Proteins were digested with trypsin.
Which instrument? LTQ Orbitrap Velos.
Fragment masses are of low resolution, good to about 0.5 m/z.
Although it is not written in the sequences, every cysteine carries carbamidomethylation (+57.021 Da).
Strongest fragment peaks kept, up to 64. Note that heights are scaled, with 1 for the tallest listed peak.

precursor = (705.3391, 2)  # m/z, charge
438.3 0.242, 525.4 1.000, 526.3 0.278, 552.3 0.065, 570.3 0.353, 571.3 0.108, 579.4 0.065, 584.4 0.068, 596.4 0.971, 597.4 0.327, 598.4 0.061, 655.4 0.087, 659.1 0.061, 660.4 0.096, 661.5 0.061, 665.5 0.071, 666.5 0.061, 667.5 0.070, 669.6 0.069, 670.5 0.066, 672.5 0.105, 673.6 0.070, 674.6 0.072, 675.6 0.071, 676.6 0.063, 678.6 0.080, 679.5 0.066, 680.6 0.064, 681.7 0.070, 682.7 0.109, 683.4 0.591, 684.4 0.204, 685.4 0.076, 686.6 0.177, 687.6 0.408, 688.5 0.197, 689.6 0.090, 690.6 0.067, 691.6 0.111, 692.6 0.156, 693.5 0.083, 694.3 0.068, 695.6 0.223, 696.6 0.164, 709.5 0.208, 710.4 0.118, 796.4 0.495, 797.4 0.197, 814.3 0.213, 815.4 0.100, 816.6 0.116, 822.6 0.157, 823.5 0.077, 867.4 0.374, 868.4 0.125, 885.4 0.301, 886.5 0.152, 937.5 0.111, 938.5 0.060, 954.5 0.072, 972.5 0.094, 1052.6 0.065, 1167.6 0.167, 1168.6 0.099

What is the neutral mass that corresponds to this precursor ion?
By the relation M = (m/z − 1.00728) × 2, M is 1408.664 Da.

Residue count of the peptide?
The peptide has 12 residues.

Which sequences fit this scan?
ELDDDLLASYQK
Chance of being right: 99%

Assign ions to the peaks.
525.4 y4, 596.4 y5, 683.4 b6-H2O, 796.4 b7-H2O, 867.4 b8-H2O, 570.3 b5-H2O, 597.4 y5 isotope, 885.4 b8, 526.3 y4 isotope, 438.3 y3, 814.3 b7, 709.5 y6, 684.4 b6-H2O isotope, 797.4 b7-H2O isotope, 1167.6 y10, 822.6 y7, 886.5 b8 isotope, 868.4 b8-H2O isotope, 710.4 y6 isotope, 937.5 y8, 571.3 b5-H2O isotope, 815.4 b7 isotope, 1168.6 y10 isotope, 972.5 b9, 823.5 y7 isotope, 954.5 b9-H2O, 584.4 y10^2+, 579.4 y5-NH3, 1052.6 y9, 938.5 y8 isotope